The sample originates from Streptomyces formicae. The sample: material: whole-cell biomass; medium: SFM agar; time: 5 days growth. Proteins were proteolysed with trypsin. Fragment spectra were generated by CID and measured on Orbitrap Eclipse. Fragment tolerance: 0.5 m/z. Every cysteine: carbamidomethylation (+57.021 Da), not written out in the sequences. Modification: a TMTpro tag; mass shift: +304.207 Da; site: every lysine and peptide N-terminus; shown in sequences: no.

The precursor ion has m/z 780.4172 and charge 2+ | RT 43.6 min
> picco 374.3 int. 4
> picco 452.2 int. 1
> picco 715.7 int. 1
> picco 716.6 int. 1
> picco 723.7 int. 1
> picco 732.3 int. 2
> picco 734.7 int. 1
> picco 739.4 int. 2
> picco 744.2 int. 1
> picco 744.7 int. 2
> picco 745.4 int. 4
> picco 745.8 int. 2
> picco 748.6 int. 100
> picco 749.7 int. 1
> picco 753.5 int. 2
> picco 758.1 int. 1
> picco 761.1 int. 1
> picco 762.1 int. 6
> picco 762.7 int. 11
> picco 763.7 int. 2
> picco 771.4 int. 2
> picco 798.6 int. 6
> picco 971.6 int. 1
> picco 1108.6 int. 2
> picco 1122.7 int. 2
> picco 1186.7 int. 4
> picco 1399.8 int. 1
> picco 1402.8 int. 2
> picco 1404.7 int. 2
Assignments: 374.3 [y(4)], 1108.6 [y(11)], 1186.7 [b(8)]
Rank 1: M[Oxidation]HAQAVIDAAGR
Chance of being right: 0.90
Next best: none close
Modified residues: oxidation on M1; Formula: C59[13C]7H111N19[15N]2O20S; Precursor error: -0.8 ppm; Matched intensity: 6%; Cleavages seen: 2 of 11; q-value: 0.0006; Species: Streptomyces formicae